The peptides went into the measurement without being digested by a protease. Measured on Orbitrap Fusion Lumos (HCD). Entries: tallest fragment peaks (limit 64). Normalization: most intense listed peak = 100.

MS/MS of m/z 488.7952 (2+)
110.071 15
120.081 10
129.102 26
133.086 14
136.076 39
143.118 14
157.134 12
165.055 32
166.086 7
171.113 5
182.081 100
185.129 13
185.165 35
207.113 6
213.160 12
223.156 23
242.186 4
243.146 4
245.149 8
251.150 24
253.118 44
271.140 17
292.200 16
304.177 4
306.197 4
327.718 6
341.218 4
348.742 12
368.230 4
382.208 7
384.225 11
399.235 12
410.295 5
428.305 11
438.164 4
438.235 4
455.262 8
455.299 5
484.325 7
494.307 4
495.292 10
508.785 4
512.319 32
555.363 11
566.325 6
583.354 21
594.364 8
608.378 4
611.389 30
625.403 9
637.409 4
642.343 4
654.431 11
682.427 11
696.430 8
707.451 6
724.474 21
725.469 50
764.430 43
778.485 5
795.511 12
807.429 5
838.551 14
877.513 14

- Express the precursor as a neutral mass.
  The neutral mass is 975.576 Da, from (m/z − 1.00728) × 2.

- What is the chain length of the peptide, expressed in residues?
  It has 9 residues.

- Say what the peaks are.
  182.081 y1 +Y, 253.118 y2 +A, 764.430 y7, 877.513 y8 +L, 213.160 b2 +VL, 455.299 b4 +KN, 512.319 b5 +G, 611.389 b6 +V, 306.197 b6^2+, 724.474 b7 +L, 795.511 b8 +A, 494.307 b5-18, 495.292 b5-17, 594.364 b6-17, 707.451 b7-17, 778.485 b8-17, 185.165 a2, 484.325 a5, 157.134 int. LA-28, 185.129 int. LA, 242.186 int. LK, 243.146 int. KN, 271.140 int. NGV, 341.218 int. GVLA, 384.225 int. NGVL, 399.235 int. KNGV, 136.076 Y immonium

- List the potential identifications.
  VLKNGVLAY [99%]

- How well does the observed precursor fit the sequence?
  Theoretical m/z 488.7949; mass error +0.5 ppm.

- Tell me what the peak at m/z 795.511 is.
  Assignment for m/z 795.511: b8, i.e. the first 8 residues (VLKNGVLA), charge 1+.

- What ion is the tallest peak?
  At m/z 182.081 the ion is y1, which denotes the last residue (Y), charge 1+.

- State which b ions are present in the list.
  b2, b4, b5, b6, b7 and b8.